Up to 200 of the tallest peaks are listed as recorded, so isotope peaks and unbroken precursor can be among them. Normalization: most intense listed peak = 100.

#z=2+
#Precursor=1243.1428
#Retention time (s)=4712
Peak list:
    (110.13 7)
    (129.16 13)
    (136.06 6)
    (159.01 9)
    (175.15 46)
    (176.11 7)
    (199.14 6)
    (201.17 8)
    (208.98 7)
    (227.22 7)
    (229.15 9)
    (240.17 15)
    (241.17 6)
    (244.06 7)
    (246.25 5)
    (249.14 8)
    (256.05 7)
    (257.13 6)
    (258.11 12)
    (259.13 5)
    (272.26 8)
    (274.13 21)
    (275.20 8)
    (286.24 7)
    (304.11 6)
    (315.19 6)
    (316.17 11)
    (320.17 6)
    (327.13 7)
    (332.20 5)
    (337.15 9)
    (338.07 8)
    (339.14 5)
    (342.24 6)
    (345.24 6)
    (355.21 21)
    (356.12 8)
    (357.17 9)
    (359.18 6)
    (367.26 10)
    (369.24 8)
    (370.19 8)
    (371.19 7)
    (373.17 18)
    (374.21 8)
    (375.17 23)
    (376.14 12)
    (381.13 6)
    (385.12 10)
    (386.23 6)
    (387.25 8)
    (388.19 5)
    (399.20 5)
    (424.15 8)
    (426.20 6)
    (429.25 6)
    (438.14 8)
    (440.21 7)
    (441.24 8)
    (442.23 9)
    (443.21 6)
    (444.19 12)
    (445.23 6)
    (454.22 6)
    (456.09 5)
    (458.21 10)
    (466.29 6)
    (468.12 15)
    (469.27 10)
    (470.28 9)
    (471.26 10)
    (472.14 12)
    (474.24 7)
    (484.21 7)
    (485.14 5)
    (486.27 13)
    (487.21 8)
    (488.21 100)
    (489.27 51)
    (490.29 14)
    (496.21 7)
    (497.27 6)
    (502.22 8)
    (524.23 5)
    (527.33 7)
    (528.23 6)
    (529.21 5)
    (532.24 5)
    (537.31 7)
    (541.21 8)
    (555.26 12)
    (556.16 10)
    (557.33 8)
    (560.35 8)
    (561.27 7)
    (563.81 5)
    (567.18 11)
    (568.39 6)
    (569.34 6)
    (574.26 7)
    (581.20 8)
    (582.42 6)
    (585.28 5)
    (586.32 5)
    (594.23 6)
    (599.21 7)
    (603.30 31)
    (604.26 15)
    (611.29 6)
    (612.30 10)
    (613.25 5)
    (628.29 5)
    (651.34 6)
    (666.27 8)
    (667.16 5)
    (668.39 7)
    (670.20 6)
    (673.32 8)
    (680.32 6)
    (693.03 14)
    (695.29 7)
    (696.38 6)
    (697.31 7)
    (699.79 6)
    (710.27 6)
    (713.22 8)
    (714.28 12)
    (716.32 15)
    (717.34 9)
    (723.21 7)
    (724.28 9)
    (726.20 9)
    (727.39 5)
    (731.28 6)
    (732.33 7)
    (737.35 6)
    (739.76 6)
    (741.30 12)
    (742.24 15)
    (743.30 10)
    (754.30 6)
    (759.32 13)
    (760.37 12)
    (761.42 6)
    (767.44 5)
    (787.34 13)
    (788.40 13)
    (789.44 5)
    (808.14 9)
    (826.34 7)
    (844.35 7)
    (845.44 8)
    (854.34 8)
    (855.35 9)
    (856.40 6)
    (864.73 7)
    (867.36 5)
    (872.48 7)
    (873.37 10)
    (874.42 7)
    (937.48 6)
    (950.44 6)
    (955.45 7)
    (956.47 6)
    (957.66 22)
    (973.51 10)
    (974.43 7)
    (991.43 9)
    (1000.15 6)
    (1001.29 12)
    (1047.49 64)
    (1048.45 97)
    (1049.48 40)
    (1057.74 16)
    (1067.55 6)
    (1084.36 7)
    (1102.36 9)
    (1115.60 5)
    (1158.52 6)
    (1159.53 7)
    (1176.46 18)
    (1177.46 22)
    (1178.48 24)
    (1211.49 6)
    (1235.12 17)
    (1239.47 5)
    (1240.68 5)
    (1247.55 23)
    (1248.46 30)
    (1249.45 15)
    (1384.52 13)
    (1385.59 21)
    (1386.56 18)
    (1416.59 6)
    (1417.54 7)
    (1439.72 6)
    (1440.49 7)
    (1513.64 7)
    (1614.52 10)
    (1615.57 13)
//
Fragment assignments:
y_1 +R: 175.15
y_2 +V: 274.13
y_3 +T: 375.17
y_4 +I: 488.21
y_5 +D: 603.30
y_6 +I: 716.32
y_7 +A: 787.34
y_8 +Y: 950.44
y_9 +P: 1047.49
y_10 +E: 1176.46
y_11 +A: 1247.55
y_12 +H: 1384.52
y_12^2+: 693.03
b_2 +EK: 258.11
b_3 +D: 373.17
b_4 +L: 486.27
b_6 +SW: 759.32
b_7 +I: 872.48
b_8 +T: 973.51
y_3-H2O: 357.17
y_4-NH3: 471.26
y_5-H2O: 585.28
y_10-H2O: 1158.52
y_10-NH3: 1159.53
b_4-H2O: 468.12
b_5-H2O: 555.26
b_6-H2O: 741.30
b_6-NH3: 742.24
b_7-H2O: 854.34
b_7-NH3: 855.35
b_8-H2O: 955.45
b_9-NH3: 1084.36
a_4: 458.21
a_6: 731.28
a_7: 844.35
imm(Y): 136.06
imm(W): 159.01
y_5 isotope: 604.26
y_6 isotope: 717.34
b_7-NH3 isotope: 856.40
b_8 isotope: 974.43
Candidates, best first:
1. EKDLSWITQHAEPYAIDITVR (99%)
Modifications: none
Molecular formula: C112H173N29O35
Theoretical neutral mass: 2484.2649 Da
Mass error: +2.5 ppm
Intensity explained: 31%
Cleavages seen: 18 of 20

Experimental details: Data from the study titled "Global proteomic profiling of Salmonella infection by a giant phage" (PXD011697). Source species: Salmonella phage SPN3US. Recorded for this sample: material: cells; medium: M9CA medium with glucose. Protease used: trypsin. The experiment used Orbitrap Fusion Lumos as its mass spectrometer. The fragment scans are low resolution (about ±0.5 m/z).